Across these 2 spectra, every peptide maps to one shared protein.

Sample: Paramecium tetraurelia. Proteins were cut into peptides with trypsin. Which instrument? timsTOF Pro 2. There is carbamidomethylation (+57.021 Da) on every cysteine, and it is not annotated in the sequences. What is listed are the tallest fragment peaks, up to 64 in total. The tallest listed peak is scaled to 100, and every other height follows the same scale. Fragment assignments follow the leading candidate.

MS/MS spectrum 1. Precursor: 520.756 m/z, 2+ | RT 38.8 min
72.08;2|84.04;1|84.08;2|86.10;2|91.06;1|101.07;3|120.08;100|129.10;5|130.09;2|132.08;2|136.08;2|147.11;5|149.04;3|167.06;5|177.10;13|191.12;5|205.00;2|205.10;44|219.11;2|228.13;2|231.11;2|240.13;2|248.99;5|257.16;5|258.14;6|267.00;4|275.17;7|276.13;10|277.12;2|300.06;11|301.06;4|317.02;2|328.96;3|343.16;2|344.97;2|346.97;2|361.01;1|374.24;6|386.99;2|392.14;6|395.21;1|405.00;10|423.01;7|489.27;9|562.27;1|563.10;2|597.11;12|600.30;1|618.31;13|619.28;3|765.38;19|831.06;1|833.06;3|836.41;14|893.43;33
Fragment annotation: 147.11 [y1+]; 275.17 [y2+]; 374.24 [y3+]; 489.27 [y4+]; 618.31 [y5+]; 765.38 [y6+]; 836.41 [y7+]; 893.43 [y8+]; 205.10 [b2+]; 276.13 [b3+]; 129.10 [y1-H2O+]; 130.09 [y1-NH3+]; 257.16 [y2-H2O+]; 258.14 [y2-NH3+]; 600.30 [y5-H2O+]; 177.10 [a2+]; 191.12 [int AF-CO]; 219.11 [int AF]; 228.13 [int VQ]; 277.12 [int FE]; 343.16 [int DVQ]; 392.14 [int FED]; 72.08 [imm V]; 84.04 [imm E-H2O]; 84.08 [imm K-NH3]; 101.07 [imm Q]; 120.08 [imm F]
Candidates, best first: {"FGAFEDVQK": "99%"}

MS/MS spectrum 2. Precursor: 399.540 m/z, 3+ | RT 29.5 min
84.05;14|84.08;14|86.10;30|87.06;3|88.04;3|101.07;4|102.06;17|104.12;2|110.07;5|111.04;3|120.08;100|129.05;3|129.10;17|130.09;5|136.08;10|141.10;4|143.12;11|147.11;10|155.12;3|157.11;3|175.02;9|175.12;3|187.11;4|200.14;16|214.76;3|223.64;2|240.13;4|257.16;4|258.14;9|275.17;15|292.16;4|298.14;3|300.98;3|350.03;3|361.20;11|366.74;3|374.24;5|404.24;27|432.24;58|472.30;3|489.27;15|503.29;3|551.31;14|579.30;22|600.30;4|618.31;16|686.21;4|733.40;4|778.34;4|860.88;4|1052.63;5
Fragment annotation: 147.11 [y1+]; 275.17 [y2+]; 374.24 [y3+]; 489.27 [y4+]; 618.31 [y5+]; 361.20 [b3+]; 432.24 [b4+]; 579.30 [b5+]; 129.10 [y1-H2O+]; 130.09 [y1-NH3+]; 257.16 [y2-H2O+]; 258.14 [y2-NH3+]; 600.30 [y5-H2O+]; 404.24 [a4+]; 551.31 [a5+]; 84.05 [imm E-H2O]; 84.08 [imm K-NH3]; 88.04 [imm D]; 101.07 [imm Q]; 102.06 [imm E]; 120.08 [imm F]
Candidates, best first: {"RFGAFEDVQK": "99%"}

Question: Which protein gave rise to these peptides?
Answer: Large ribosomal subunit protein uL4 (GSPATT00023827001, Q3SEA6).

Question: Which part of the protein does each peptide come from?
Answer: RFGAFEDVQK (174-183), FGAFEDVQK (175-183).

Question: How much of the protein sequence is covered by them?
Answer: 10 out of 406 residues (2%).